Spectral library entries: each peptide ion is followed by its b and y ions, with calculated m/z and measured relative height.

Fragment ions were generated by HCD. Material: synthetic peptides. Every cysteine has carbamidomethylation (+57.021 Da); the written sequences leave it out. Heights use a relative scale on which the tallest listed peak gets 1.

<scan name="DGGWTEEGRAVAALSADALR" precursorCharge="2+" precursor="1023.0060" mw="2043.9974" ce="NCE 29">
<mz_array>175.119 288.203 359.240 474.267 545.304 632.336 635.865 646.247 650.799 700.386 745.420 816.457 887.495 908.471 936.982 965.492 986.563 988.412 1057.600 1158.517 1229.555 1300.592 1413.676 1571.745 1686.772 1870.893</mz_array>
<intensity_array>0.130 0.020 0.450 0.020 0.020 0.040 0.170 0.010 0.020 0.110 0.010 0.030 0.070 0.010 0.050 1.000 0.040 0.030 0.050 0.020 0.020 0.020 0.040 0.020 0.150 0.030</intensity_array>
<ann>"y1" "y2" "y3" "y4" "y5" "y6" "y13++" "b6" "b13++" "y14++" "y7" "y8" "y9" "y17++" "y18++" "y19++" "y10" "b9" "y11" "b11" "b12" "b13" "b14" "b16" "b17" "b19"</ann>
</scan>

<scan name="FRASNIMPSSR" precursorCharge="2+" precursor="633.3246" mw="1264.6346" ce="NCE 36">
<mz_array>175.119 262.151 304.177 349.183 375.214 446.236 459.237 462.246 559.790 576.289 577.276 689.373 690.360 804.403 820.413 891.435 962.472 1004.498 1091.530</mz_array>
<intensity_array>0.700 0.140 0.250 0.030 0.020 0.680 0.120 0.020 0.130 0.260 0.500 0.460 0.350 0.220 0.680 0.450 1.000 0.110 0.120</intensity_array>
<ann>"y1" "y2" "b2" "y3" "b3" "y4" "b8++" "b4" "y10++" "b5" "y5" "b6" "y6" "y7" "b7" "y8" "y9" "b9" "b10"</ann>
</scan>

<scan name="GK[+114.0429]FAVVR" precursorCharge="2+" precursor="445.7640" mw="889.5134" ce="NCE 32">
<mz_array>175.119 274.187 300.167 373.256 417.253 444.293 447.235 591.361</mz_array>
<intensity_array>0.090 0.070 0.070 0.080 0.050 0.270 0.030 1.000</intensity_array>
<ann>"y1" "y2" "b2" "y3" "y6++" "y4" "b3" "y5"</ann>
</scan>